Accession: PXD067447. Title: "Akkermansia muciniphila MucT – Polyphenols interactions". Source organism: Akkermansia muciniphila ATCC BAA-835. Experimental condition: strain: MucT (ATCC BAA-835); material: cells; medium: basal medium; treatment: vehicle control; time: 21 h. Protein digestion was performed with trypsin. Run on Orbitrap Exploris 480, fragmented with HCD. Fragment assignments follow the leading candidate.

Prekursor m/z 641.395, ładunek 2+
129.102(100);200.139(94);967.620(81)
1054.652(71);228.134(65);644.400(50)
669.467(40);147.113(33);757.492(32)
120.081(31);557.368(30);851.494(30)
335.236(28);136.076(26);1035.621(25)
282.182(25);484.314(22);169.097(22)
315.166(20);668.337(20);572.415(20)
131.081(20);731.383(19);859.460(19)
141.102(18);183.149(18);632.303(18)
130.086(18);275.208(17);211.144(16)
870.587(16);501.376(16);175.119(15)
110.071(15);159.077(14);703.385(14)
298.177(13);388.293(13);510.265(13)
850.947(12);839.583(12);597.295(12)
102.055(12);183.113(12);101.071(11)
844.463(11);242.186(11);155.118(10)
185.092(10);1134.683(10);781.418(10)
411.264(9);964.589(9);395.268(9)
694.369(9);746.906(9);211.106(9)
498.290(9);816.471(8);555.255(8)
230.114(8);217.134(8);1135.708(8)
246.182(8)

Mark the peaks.
- y1 +K, 147.113
- y5, 557.368
- y6 +S, 644.400
- y7 +I, 757.492
- y9 +PL, 967.620
- y9²⁺, 484.314
- y10 +S, 1054.652
- b2 +NI, 228.134
- b3 +S, 315.166
- y1-H2O, 129.102
- y1-NH3, 130.086
- y2-H2O, 242.186
- b2-NH3, 211.106
- a2, 200.139
- int ISP, 298.177
- int ISPL, 411.264

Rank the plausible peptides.
NISPLISPSLLK (prob. 0.99)

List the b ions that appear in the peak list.
b2 and b3.